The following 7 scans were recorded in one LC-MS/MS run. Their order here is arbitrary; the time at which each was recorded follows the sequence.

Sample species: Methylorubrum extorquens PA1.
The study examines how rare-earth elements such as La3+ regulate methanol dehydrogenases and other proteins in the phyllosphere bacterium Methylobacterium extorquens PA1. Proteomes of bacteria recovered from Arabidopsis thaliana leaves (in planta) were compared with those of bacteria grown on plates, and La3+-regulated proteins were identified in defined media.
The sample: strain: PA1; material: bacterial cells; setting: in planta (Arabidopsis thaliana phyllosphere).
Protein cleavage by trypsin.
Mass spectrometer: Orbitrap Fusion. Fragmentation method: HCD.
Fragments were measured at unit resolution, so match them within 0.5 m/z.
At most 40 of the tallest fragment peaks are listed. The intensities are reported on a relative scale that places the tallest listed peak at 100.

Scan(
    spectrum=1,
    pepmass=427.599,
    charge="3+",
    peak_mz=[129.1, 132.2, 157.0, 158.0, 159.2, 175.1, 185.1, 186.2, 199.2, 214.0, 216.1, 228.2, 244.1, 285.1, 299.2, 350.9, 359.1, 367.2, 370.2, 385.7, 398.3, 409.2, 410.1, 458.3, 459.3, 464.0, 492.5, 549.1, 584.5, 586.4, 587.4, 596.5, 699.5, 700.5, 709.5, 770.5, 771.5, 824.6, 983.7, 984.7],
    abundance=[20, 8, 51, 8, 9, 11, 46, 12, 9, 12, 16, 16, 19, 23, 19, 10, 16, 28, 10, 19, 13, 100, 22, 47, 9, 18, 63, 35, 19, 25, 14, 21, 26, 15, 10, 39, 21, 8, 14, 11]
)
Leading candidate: IALGGVALKPWR
Estimated confidence: 0.99
Fragment assignments: a2 or y1-H2O = 157.0; imm W = 159.2; y1 = 175.1; b2 = 185.1; y6^2+ = 385.7; y3 = 458.3; y3 M+1 = 459.3; y8^2+ = 464.0; y9^2+ = 492.5; y10^2+ = 549.1; y11^2+ = 584.5; y4 = 586.4; y5 = 699.5; y5 M+1 = 700.5; y6 = 770.5; y6 M+1 = 771.5; y9 = 983.7; y9 M+1 = 984.7
Retention time: 60.0 min

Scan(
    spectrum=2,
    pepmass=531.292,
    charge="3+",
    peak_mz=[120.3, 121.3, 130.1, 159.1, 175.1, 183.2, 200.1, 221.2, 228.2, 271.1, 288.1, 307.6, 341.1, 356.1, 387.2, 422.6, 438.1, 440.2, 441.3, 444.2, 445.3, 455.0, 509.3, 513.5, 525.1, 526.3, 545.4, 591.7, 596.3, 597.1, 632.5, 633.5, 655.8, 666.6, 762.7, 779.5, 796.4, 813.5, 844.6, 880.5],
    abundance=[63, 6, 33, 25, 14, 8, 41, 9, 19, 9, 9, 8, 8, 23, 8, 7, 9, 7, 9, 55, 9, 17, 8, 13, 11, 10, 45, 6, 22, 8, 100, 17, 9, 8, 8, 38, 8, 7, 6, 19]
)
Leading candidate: NLQVAWTFSTGVLR
Estimated confidence: 0.99
Fragment assignments: imm F = 120.3; imm W = 159.1; y1 = 175.1; a2 = 200.1; b2 = 228.2; y2-NH3 = 271.1; y2 = 288.1; b3 = 356.1; y3 = 387.2; y4 = 444.2; y4 M+1 = 445.3; b5-NH3 = 509.3; b5 = 526.3; y5 = 545.4; y6 = 632.5; y6 M+1 = 633.5; y7 = 779.5; b7-NH3 = 796.4; b7 = 813.5; y8 = 880.5
Retention time: 84.5 min

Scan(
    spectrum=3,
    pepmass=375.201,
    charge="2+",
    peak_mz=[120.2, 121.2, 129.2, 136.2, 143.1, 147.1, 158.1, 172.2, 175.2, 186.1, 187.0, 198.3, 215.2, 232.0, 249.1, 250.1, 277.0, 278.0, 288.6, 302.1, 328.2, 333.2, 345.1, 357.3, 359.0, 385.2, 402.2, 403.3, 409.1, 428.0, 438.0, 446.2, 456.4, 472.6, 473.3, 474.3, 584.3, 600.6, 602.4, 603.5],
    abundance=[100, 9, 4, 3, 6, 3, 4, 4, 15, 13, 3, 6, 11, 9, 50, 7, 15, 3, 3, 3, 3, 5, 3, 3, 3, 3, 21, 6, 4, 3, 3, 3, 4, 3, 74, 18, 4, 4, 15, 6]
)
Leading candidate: FEAGIGR
Estimated confidence: 0.99
Fragment assignments: y1-NH3 = 158.1; y1 = 175.2; y2-NH3 = 215.2; y2 = 232.0; a2 = 249.1; b2 = 277.0; y3-NH3 = 328.2; y3 = 345.1; y4-NH3 = 385.2; y4 = 402.2; y4 M+1 = 403.3; y5 = 473.3; y5 M+1 = 474.3; y6-H2O = 584.3; y6 = 602.4; y6 M+1 = 603.5
Retention time: 27.1 min

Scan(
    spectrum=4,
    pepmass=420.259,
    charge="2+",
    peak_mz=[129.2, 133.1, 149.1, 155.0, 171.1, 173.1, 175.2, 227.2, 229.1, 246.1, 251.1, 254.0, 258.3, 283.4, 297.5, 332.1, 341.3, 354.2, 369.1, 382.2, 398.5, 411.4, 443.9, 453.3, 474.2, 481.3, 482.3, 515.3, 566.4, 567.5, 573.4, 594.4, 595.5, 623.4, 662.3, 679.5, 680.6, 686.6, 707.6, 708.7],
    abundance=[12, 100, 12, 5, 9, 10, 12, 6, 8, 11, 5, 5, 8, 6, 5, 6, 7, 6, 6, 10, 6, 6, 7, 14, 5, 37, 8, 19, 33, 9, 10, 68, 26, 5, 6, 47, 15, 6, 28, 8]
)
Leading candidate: RPAGVLLN
Estimated confidence: 0.99
Fragment assignments: a1 = 129.2; y1 = 133.1; y2-NH3 = 229.1; y2 = 246.1; b2 = 254.0; y3-H2O = 341.3; b4 = 382.2; a5 = 453.3; b5 = 481.3; b5 M+1 = 482.3; y5 = 515.3; a6 = 566.4; b6 = 594.4; b6 M+1 = 595.5
Retention time: 31.9 min

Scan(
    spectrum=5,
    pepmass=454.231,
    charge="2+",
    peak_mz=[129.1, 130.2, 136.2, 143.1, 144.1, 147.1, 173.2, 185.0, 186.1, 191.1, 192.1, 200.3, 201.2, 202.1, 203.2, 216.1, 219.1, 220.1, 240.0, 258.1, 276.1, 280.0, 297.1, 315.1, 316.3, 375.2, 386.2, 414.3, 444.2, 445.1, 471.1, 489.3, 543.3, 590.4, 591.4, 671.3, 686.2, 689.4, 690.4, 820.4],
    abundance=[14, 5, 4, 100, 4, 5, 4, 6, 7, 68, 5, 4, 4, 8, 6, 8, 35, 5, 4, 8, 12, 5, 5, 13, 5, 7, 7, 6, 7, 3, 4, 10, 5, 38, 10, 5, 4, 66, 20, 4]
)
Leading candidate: SMVTNVEK
Estimated confidence: 0.99
Fragment assignments: y1-H2O = 129.1; y1 = 147.1; a2 = 191.1; b2-H2O = 201.2; b2-NH3 = 202.1; b2 = 219.1; y2-H2O = 258.1; y2 = 276.1; y3 = 375.2; y4 = 489.3; y5 = 590.4; y5 M+1 = 591.4; y6-H2O = 671.3; y6 = 689.4; y6 M+1 = 690.4; y7 = 820.4
Retention time: 19.2 min

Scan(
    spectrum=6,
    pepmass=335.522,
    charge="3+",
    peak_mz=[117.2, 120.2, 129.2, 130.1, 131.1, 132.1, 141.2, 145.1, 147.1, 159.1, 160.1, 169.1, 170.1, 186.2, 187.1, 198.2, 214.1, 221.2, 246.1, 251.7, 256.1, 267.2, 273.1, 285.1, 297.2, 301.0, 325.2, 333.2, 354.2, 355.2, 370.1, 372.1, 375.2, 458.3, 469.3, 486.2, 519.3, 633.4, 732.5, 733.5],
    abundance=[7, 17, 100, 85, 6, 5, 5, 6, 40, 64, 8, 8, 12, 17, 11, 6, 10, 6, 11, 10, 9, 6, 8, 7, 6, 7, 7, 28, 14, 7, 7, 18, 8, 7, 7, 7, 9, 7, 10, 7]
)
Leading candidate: SGKVNWSVK
Estimated confidence: 0.99
Fragment assignments: a2 = 117.2; y1-H2O = 129.2; b2 = 145.1; y1 = 147.1; imm W = 159.1; y2 = 246.1; b3-NH3 = 256.1; b3 = 273.1; y3 = 333.2; b4-H2O = 354.2; b4 = 372.1; b5-NH3 = 469.3; b5 = 486.2; y4 = 519.3; y5 = 633.4; y6 = 732.5
Retention time: 16.8 min

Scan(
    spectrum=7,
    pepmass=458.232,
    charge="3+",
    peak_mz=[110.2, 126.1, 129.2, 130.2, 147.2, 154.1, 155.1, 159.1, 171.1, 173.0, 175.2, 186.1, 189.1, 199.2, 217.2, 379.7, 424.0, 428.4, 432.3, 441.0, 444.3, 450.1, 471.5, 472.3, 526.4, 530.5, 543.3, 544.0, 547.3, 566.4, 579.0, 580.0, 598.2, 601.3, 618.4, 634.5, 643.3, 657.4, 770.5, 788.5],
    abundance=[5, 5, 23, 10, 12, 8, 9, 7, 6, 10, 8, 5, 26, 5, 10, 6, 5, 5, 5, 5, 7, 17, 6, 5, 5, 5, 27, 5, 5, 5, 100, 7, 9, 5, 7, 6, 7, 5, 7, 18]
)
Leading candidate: SEAGSALREPAER
Estimated confidence: 0.99
Fragment assignments: b4^2+ = 173.0; y1 = 175.2; a2 = 189.1; b2 = 217.2; b5 = 432.3; y8^2+ = 471.5; y4 = 472.3; y10^2+ = 543.3; y11^2+ = 579.0; b7-H2O = 598.2; y5 = 601.3; y12^2+ = 643.3
Retention time: 18.1 min